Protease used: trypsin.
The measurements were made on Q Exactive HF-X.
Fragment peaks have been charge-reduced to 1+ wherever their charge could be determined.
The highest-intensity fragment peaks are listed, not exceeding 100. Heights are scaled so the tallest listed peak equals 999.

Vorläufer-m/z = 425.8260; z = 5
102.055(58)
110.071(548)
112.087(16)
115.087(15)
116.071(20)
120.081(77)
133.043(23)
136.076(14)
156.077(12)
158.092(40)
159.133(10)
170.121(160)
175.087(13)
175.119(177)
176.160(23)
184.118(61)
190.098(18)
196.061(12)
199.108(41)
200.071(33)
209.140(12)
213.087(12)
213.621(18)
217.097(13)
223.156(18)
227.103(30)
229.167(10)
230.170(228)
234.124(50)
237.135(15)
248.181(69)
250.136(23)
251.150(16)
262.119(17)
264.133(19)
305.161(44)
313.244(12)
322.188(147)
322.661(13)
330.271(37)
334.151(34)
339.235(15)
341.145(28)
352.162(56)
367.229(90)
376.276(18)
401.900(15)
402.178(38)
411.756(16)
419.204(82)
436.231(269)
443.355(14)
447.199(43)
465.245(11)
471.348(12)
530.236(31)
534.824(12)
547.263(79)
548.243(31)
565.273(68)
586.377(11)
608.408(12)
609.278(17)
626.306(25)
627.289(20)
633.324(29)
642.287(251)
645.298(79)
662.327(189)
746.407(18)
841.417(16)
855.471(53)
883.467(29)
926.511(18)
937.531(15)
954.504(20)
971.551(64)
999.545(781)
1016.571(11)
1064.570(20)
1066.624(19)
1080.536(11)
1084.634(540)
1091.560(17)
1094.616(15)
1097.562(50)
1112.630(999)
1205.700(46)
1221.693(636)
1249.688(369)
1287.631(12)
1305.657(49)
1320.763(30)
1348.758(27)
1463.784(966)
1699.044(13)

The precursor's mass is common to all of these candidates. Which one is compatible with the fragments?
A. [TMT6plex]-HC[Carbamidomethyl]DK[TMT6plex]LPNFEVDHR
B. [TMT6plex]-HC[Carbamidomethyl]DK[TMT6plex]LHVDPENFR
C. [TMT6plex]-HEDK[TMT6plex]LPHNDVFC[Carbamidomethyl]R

B ([TMT6plex]-HC[Carbamidomethyl]DK[TMT6plex]LHVDPENFR).

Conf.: secure
Explained peaks:
imm(E) 102.055
imm(H) 110.071
imm(R-NH3) 112.087
imm(F) 120.081
imm(C(cam)) 133.043
y1-NH3 158.092
y1 175.119
b1++ 184.118
internal-PE-CO 199.108
internal-HV-CO 209.140
internal-DP 213.087
internal-LH-CO 223.156
internal-PE 227.103
intact tag 230.170
internal-NF-CO 234.124
internal-HV 237.135
internal-LH 251.150
internal-NF 262.119
b2++ 264.133
y2-NH3 305.161
y2 322.188
y5-H2O++ 322.661
a1 339.235
internal-PEN 341.145
internal-HVD 352.162
b1 367.229
y3-NH3 419.204
y3 436.231
internal-K[TMT6plex]L-CO 443.355
internal-LHVD 465.245
internal-K[TMT6plex]L 471.348
y4-H2O 547.263
y4-NH3 548.243
y4 565.273
internal-DK[TMT6plex]L 586.377
internal-K[TMT6plex]LH 608.408
internal-C[Carbamidomethyl]DK[TMT6plex] 633.324
b3 642.287
y5-NH3 645.298
y5 662.327
internal-C[Carbamidomethyl]DK[TMT6plex]L 746.407
a4 971.551
b4 999.545
a5 1084.634
b5-H2O 1094.616
b5 1112.630
a6 1221.693
b6 1249.688
a7 1320.763
b7 1348.758
b8 1463.784